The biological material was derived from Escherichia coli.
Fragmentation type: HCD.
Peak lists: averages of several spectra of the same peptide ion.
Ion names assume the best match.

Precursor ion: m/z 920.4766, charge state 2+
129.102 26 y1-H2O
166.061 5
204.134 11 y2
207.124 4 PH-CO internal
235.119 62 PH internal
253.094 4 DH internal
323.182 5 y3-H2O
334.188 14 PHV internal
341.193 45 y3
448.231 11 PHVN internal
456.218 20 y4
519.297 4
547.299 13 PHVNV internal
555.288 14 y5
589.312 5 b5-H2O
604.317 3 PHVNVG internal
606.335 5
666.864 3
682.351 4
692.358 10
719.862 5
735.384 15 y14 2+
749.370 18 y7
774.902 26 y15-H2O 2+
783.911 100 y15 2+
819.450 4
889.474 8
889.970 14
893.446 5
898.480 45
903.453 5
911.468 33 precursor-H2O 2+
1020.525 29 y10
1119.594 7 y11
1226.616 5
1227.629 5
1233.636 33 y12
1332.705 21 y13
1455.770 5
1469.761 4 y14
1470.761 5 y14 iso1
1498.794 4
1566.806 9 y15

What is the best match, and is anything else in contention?
TK(+43.99)PHVNVGTIGHVDHGK (confidence 0.99)

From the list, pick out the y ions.
y2, y3, y4, y5, y7, y10, y11, y12, y13, y14 and y15.